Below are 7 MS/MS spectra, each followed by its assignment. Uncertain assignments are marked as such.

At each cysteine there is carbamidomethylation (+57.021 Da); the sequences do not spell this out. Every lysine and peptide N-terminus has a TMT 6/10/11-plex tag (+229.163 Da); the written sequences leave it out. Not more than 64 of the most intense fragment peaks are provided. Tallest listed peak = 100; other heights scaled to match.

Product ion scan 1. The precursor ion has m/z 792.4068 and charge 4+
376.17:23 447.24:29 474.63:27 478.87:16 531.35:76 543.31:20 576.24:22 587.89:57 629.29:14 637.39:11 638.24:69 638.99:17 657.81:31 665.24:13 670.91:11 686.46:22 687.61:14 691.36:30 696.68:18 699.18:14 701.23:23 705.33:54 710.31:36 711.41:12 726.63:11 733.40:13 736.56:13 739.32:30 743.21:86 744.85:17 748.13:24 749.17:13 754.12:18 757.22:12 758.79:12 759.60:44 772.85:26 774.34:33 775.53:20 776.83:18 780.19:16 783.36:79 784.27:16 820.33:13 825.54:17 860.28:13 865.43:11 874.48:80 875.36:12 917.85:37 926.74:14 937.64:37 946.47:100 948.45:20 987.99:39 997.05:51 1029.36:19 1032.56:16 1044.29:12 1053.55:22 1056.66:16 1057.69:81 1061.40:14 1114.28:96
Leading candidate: NM[Oxidation]TVEQLLTGSPTS[Phospho]PTVEPEKPTR (confidence 80%) or NM[Oxidation]TVEQLLTGSPTSPT[Phospho]VEPEKPTR (confidence 15%)
Protein: (E3-independent) E2 ubiquitin-conjugating enzyme (UBE2O, Q9C0C9)
Neutral mass: 3165.598 Da
Interpreted peaks, taking the likeliest candidate:
376.17 23 unassigned
447.24 29 unassigned
474.63 27 unassigned
478.87 16 y6^2+
531.35 76 unassigned
543.31 20 unassigned
576.24 22 unassigned
587.89 57 unassigned
629.29 14 unassigned
637.39 11 unassigned
638.24 69 unassigned
638.99 17 unassigned
657.81 31 unassigned
665.24 13 y16^3+
670.91 11 unassigned
686.46 22 unassigned
687.61 14 unassigned
691.36 30 b4
696.68 18 unassigned
699.18 14 unassigned
701.23 23 unassigned
705.33 54 unassigned
710.31 36 unassigned
711.41 12 unassigned
726.63 11 unassigned
733.40 13 unassigned
736.56 13 unassigned
739.32 30 unassigned
743.21 86 unassigned
744.85 17 unassigned
748.13 24 unassigned
749.17 13 unassigned
754.12 18 unassigned
757.22 12 unassigned
758.79 12 unassigned
759.60 44 unassigned
772.85 26 unassigned
774.34 33 unassigned
775.53 20 unassigned
776.83 18 unassigned
780.19 16 unassigned
783.36 79 y19^3+
784.27 16 unassigned
820.33 13 b5
825.54 17 unassigned
860.28 13 unassigned
865.43 11 unassigned
874.48 80 y13^2+
875.36 12 unassigned
917.85 37 y14^2+
926.74 14 unassigned
937.64 37 unassigned
946.47 100 y15^2+
948.45 20 b6
987.99 39 unassigned
997.05 51 y16^2+
1029.36 19 unassigned
1032.56 16 unassigned
1044.29 12 unassigned
1053.55 22 y17^2+
1056.66 16 unassigned
1057.69 81 unassigned
1061.40 14 b7 or y18-98^2+
1114.28 96 unassigned

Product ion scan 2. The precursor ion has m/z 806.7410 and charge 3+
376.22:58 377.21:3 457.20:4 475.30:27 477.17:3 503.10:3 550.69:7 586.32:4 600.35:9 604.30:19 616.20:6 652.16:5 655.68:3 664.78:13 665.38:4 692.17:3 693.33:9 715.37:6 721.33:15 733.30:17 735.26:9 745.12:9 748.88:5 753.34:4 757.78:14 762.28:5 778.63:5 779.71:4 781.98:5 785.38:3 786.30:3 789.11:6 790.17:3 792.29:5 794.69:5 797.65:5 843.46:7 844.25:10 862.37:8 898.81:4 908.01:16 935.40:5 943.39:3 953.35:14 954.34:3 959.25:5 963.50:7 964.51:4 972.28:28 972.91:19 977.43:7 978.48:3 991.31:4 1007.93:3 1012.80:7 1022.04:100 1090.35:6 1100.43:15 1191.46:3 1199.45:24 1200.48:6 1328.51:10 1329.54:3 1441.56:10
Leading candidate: SS[Phospho]PATSLFVELDEEEVK (confidence 80%) or S[Phospho]SPATSLFVELDEEEVK (confidence 15%)
Protein: Bcl-2-like protein 13 (BCL2L13, Q9BXK5)
Neutral mass: 2417.201 Da
Interpreted peaks, taking the likeliest candidate:
376.22 58 y1
377.21 3 y1 13C
457.20 4 y2-18
475.30 27 y2
477.17 3 unassigned
503.10 3 unassigned
550.69 7 b8^2+
586.32 4 y3-18
600.35 9 b9^2+
604.30 19 y3
616.20 6 unassigned
652.16 5 b4
655.68 3 b10-18^2+
664.78 13 b10^2+
665.38 4 unassigned
692.17 3 unassigned
693.33 9 unassigned
715.37 6 y4-18
721.33 15 b11^2+
733.30 17 y4
735.26 9 b5-18
745.12 9 unassigned
748.88 5 unassigned
753.34 4 b5
757.78 14 unassigned
762.28 5 unassigned
778.63 5 unassigned
779.71 4 unassigned
781.98 5 unassigned
785.38 3 unassigned
786.30 3 unassigned
789.11 6 unassigned
790.17 3 unassigned
792.29 5 unassigned
794.69 5 unassigned
797.65 5 unassigned
843.46 7 b13^2+
844.25 10 unassigned
862.37 8 y5
898.81 4 b14-18^2+
908.01 16 b14^2+
935.40 5 b7-18
943.39 3 unassigned
953.35 14 b7
954.34 3 b7 13C
959.25 5 unassigned
963.50 7 unassigned
964.51 4 unassigned
972.28 28 b15^2+
972.91 19 unassigned
977.43 7 y6
978.48 3 y6 13C
991.31 4 unassigned
1007.93 3 unassigned
1012.80 7 unassigned
1022.04 100 b16^2+
1090.35 6 unassigned
1100.43 15 b8
1191.46 3 unassigned
1199.45 24 b9
1200.48 6 b9 13C
1328.51 10 b10
1329.54 3 b10 13C
1441.56 10 b11

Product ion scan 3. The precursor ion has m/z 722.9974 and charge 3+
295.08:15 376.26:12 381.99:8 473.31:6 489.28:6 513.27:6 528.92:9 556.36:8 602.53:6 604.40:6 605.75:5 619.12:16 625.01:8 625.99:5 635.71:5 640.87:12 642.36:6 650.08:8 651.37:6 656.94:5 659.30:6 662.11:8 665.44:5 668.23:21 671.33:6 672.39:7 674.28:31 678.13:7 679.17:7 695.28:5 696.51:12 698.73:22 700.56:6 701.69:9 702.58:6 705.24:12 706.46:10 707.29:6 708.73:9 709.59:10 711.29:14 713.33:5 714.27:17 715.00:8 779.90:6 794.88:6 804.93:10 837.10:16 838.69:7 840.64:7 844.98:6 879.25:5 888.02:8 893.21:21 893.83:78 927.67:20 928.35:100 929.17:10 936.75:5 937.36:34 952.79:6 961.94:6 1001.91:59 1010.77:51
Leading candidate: TS[Phospho]SLDNEGPHPDLLSFE (confidence 45%) or TSS[Phospho]LDNEGPHPDLLSFE (confidence 45%) or T[Phospho]SSLDNEGPHPDLLSFE (confidence 10%)
Protein: Uncharacterized protein C1orf226 (C1orf226, A1L170)
Neutral mass: 2165.970 Da
Interpreted peaks, taking the likeliest candidate:
295.08 15 y2
376.26 12 unassigned
381.99 8 unassigned
473.31 6 unassigned
489.28 6 unassigned
513.27 6 unassigned
528.92 9 unassigned
556.36 8 unassigned
602.53 6 unassigned
604.40 6 unassigned
605.75 5 unassigned
619.12 16 unassigned
625.01 8 unassigned
625.99 5 unassigned
635.71 5 unassigned
640.87 12 unassigned
642.36 6 unassigned
650.08 8 unassigned
651.37 6 unassigned
656.94 5 unassigned
659.30 6 unassigned
662.11 8 unassigned
665.44 5 unassigned
668.23 21 unassigned
671.33 6 unassigned
672.39 7 unassigned
674.28 31 b11-98^2+ or b10^2+
678.13 7 y12^2+
679.17 7 unassigned
695.28 5 unassigned
696.51 12 unassigned
698.73 22 b4
700.56 6 unassigned
701.69 9 unassigned
702.58 6 unassigned
705.24 12 unassigned
706.46 10 unassigned
707.29 6 unassigned
708.73 9 unassigned
709.59 10 unassigned
711.29 14 unassigned
713.33 5 unassigned
714.27 17 b11-18^2+
715.00 8 unassigned
779.90 6 unassigned
794.88 6 unassigned
804.93 10 unassigned
837.10 16 b13^2+
838.69 7 unassigned
840.64 7 unassigned
844.98 6 unassigned
879.25 5 unassigned
888.02 8 unassigned
893.21 21 unassigned
893.83 78 b14^2+
927.67 20 b6
928.35 100 b15-18^2+
929.17 10 unassigned
936.75 5 unassigned
937.36 34 b15^2+
952.79 6 unassigned
961.94 6 b16-98^2+
1001.91 59 b16-18^2+
1010.77 51 b16^2+

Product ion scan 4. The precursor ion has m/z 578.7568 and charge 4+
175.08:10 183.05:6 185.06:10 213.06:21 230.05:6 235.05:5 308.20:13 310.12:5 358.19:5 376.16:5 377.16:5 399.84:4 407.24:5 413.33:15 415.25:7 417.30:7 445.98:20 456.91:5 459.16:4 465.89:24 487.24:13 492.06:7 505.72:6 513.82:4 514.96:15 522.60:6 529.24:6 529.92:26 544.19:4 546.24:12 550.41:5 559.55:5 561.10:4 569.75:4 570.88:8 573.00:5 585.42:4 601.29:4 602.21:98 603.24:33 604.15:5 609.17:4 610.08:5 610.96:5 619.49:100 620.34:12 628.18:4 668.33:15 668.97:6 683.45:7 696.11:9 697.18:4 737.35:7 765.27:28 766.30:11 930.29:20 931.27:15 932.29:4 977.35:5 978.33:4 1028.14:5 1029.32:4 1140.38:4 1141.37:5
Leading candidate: GAEDYPDPPIPHSYS[Phospho]SDR (confidence 65%) or GAEDYPDPPIPHSYSS[Phospho]DR (confidence 20%) or GAEDYPDPPIPHS[Phospho]YSSDR (confidence 15%)
Protein: Sorbin and SH3 domain-containing protein 2 (SORBS2, O94875)
Neutral mass: 2310.998 Da
Interpreted peaks, taking the likeliest candidate:
175.08 10 y1
183.05 6 unassigned
185.06 10 unassigned
213.06 21 unassigned
230.05 6 unassigned
235.05 5 unassigned
308.20 13 unassigned
310.12 5 unassigned
358.19 5 b2
376.16 5 unassigned
377.16 5 unassigned
399.84 4 unassigned
407.24 5 unassigned
413.33 15 unassigned
415.25 7 unassigned
417.30 7 y7-98^2+
445.98 20 y11^3+
456.91 5 unassigned
459.16 4 a3
465.89 24 unassigned
487.24 13 b3
492.06 7 unassigned
505.72 6 unassigned
513.82 4 unassigned
514.96 15 y8^2+
522.60 6 unassigned
529.24 6 unassigned
529.92 26 unassigned
544.19 4 y4
546.24 12 unassigned
550.41 5 unassigned
559.55 5 unassigned
561.10 4 unassigned
569.75 4 unassigned
570.88 8 y10-98^2+ or y14^3+
573.00 5 unassigned
585.42 4 unassigned
601.29 4 unassigned
602.21 98 b4
603.24 33 b4 13C
604.15 5 unassigned
609.17 4 y5-98
610.08 5 unassigned
610.96 5 unassigned
619.49 100 y11-98^2+ or y10^2+
620.34 12 unassigned
628.18 4 unassigned
668.33 15 y11^2+
668.97 6 unassigned
683.45 7 unassigned
696.11 9 y6-98
697.18 4 y6-98 13C
737.35 7 a5
765.27 28 b5
766.30 11 b5 13C
930.29 20 y8-98
931.27 15 y7
932.29 4 y7 13C
977.35 5 b7
978.33 4 b7 13C
1028.14 5 unassigned
1029.32 4 unassigned
1140.38 4 unassigned
1141.37 5 y9

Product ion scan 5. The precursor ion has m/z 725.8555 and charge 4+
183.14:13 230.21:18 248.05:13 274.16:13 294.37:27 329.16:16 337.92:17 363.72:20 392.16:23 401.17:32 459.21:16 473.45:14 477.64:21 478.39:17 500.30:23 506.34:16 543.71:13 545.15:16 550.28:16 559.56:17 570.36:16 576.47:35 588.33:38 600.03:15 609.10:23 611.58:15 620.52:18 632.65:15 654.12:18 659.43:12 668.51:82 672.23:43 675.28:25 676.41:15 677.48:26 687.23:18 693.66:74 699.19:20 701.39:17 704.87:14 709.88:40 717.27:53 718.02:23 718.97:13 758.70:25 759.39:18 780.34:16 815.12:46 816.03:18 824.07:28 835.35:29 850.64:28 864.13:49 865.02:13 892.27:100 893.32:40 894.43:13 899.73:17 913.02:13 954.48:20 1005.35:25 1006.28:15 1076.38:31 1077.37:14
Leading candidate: TQESCGIAPLT[Phospho]PSQS[Phospho]PKPEVR (confidence 80%) or TQESCGIAPLTPS[Phospho]QS[Phospho]PKPEVR (confidence 15%) or TQESCGIAPLT[Phospho]PS[Phospho]QSPKPEVR (confidence 5%)
Protein: Heat shock 70 kDa protein 12B (HSPA12B, Q96MM6)
Neutral mass: 2899.393 Da
Interpreted peaks, taking the likeliest candidate:
183.14 13 unassigned
230.21 18 unassigned
248.05 13 unassigned
274.16 13 y2
294.37 27 unassigned
329.16 16 unassigned
337.92 17 unassigned
363.72 20 unassigned
392.16 23 unassigned
401.17 32 unassigned
459.21 16 b2
473.45 14 unassigned
477.64 21 unassigned
478.39 17 unassigned
500.30 23 y4
506.34 16 unassigned
543.71 13 unassigned
545.15 16 unassigned
550.28 16 unassigned
559.56 17 unassigned
570.36 16 unassigned
576.47 35 unassigned
588.33 38 b3
600.03 15 unassigned
609.10 23 y13^3+
611.58 15 unassigned
620.52 18 unassigned
632.65 15 unassigned
654.12 18 unassigned
659.43 12 unassigned
668.51 82 y10-98^2+
672.23 43 unassigned
675.28 25 b4
676.41 15 unassigned
677.48 26 unassigned
687.23 18 unassigned
693.66 74 unassigned
699.19 20 unassigned
701.39 17 precursor-98^4+
704.87 14 unassigned
709.88 40 unassigned
717.27 53 y10^2+
718.02 23 unassigned
718.97 13 unassigned
758.70 25 unassigned
759.39 18 unassigned
780.34 16 unassigned
815.12 46 y19^3+ or y12-98^2+
816.03 18 unassigned
824.07 28 unassigned
835.35 29 b5
850.64 28 unassigned
864.13 49 y13-98^2+ or y12^2+
865.02 13 unassigned
892.27 100 b6
893.32 40 b6 13C
894.43 13 unassigned
899.73 17 unassigned
913.02 13 y13^2+
954.48 20 y6
1005.35 25 b7
1006.28 15 b7 13C
1076.38 31 b8
1077.37 14 b8 13C

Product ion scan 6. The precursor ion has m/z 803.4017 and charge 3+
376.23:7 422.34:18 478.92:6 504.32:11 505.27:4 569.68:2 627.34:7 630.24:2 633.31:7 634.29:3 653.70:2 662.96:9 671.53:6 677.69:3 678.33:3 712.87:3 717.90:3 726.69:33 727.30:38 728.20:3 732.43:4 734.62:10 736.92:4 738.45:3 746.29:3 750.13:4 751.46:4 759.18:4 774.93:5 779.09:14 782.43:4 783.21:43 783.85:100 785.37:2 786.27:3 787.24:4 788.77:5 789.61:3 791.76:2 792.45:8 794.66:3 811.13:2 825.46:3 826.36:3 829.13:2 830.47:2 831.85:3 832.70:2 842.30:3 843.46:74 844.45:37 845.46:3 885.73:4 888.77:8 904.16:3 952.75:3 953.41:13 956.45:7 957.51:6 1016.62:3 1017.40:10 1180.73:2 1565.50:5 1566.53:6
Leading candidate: HSQS[Phospho]M[Oxidation]IEDAQLPLEQK (confidence 50%) or HS[Phospho]QSM[Oxidation]IEDAQLPLEQK (confidence 50%)
Protein: Ras GTPase-activating-like protein IQGAP2 (IQGAP2, Q13576)
Neutral mass: 2407.183 Da
Interpreted peaks, taking the likeliest candidate:
376.23 7 y1
422.34 18 y5^2+
478.92 6 unassigned
504.32 11 y2
505.27 4 unassigned
569.68 2 unassigned
627.34 7 unassigned
630.24 2 unassigned
633.31 7 y3
634.29 3 y3 13C
653.70 2 unassigned
662.96 9 b9^2+
671.53 6 unassigned
677.69 3 b10-98^2+
678.33 3 unassigned
712.87 3 unassigned
717.90 3 unassigned
726.69 33 unassigned
727.30 38 b10^2+
728.20 3 unassigned
732.43 4 unassigned
734.62 10 b11-98^2+
736.92 4 unassigned
738.45 3 unassigned
746.29 3 unassigned
750.13 4 unassigned
751.46 4 unassigned
759.18 4 unassigned
774.93 5 unassigned
779.09 14 unassigned
782.43 4 unassigned
783.21 43 unassigned
783.85 100 b11^2+
785.37 2 unassigned
786.27 3 unassigned
787.24 4 unassigned
788.77 5 unassigned
789.61 3 unassigned
791.76 2 unassigned
792.45 8 unassigned
794.66 3 unassigned
811.13 2 unassigned
825.46 3 y5-18
826.36 3 unassigned
829.13 2 unassigned
830.47 2 y12^2+
831.85 3 b12^2+
832.70 2 unassigned
842.30 3 unassigned
843.46 74 y5
844.45 37 y5 13C
845.46 3 unassigned
885.73 4 unassigned
888.77 8 unassigned
904.16 3 b14-98^2+
952.75 3 unassigned
953.41 13 b14^2+
956.45 7 y6
957.51 6 unassigned
1016.62 3 unassigned
1017.40 10 b15^2+
1180.73 2 unassigned
1565.50 5 unassigned
1566.53 6 unassigned

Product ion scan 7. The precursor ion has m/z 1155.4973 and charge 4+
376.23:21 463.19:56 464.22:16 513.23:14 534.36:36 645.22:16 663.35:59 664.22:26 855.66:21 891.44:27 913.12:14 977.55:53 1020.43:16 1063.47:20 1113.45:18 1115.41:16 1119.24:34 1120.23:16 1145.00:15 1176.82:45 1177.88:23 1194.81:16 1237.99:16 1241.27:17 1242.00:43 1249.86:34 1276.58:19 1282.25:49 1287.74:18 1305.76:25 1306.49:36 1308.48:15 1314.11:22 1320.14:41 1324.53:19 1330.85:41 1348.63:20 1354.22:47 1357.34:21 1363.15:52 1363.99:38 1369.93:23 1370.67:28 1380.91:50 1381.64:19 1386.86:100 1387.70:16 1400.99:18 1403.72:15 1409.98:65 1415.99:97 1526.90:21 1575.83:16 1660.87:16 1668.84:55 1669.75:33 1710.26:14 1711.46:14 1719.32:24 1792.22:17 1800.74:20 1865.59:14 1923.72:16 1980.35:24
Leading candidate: SPVNEDNQDGVTHSDGAGNLDEEQDS[Phospho]EGETYEDIEASK (confidence 65%) or SPVNEDNQDGVTHSDGAGNLDEEQDSEGET[Phospho]YEDIEASK (confidence 20%) or SPVNEDNQDGVTHS[Phospho]DGAGNLDEEQDSEGETYEDIEASK (confidence 5%)
Protein: FYN-binding protein 1 (FYB1, O15117)
Neutral mass: 4617.960 Da
Interpreted peaks, taking the likeliest candidate:
376.23 21 y1
463.19 56 y2
464.22 16 y2 13C
513.23 14 b3
534.36 36 y3
645.22 16 y4-18
663.35 59 y4
664.22 26 y4 13C
855.66 21 b14^2+
891.44 27 y6
913.12 14 b15^2+
977.55 53 unassigned
1020.43 16 y7
1063.47 20 unassigned
1113.45 18 b8
1115.41 16 unassigned
1119.24 34 b20^2+
1120.23 16 unassigned
1145.00 15 unassigned
1176.82 45 b21^2+
1177.88 23 unassigned
1194.81 16 unassigned
1237.99 16 unassigned
1241.27 17 b22^2+
1242.00 43 unassigned
1249.86 34 unassigned
1276.58 19 unassigned
1282.25 49 unassigned
1287.74 18 unassigned
1305.76 25 b23^2+ or y20^2+
1306.49 36 unassigned
1308.48 15 unassigned
1314.11 22 unassigned
1320.14 41 unassigned
1324.53 19 unassigned
1330.85 41 unassigned
1348.63 20 unassigned
1354.22 47 unassigned
1357.34 21 unassigned
1363.15 52 unassigned
1363.99 38 unassigned
1369.93 23 unassigned
1370.67 28 unassigned
1380.91 50 unassigned
1381.64 19 unassigned
1386.86 100 unassigned
1387.70 16 unassigned
1400.99 18 unassigned
1403.72 15 unassigned
1409.98 65 unassigned
1415.99 97 unassigned
1526.90 21 unassigned
1575.83 16 unassigned
1660.87 16 unassigned
1668.84 55 unassigned
1669.75 33 unassigned
1710.26 14 unassigned
1711.46 14 unassigned
1719.32 24 unassigned
1792.22 17 unassigned
1800.74 20 unassigned
1865.59 14 unassigned
1923.72 16 unassigned
1980.35 24 unassigned

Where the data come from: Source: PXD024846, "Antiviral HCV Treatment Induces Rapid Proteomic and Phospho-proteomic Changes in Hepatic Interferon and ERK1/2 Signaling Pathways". The biological source of the sample is Homo sapiens. The study asks how the liver proteome and phosphoproteome change when chronic hepatitis C is treated with direct-acting antivirals. Paired liver biopsies from 8 patients, taken before and immediately after treatment, were TMT-labelled and analysed for global proteins and phosphopeptides. Lysates reduced, alkylated, methanol/chloroform precipitated, LysC/trypsin digested, TMT10plex labelled, pooled; Fe-NTA phosphopeptide enrichment; nanoLC C18 Orbitrap, SPS-MS3 (HCD) and a second HCD-MS2 ion-trap analysis. Instrument | Orbitrap Fusion. Fragment masses are of low resolution, good to about 0.5 m/z.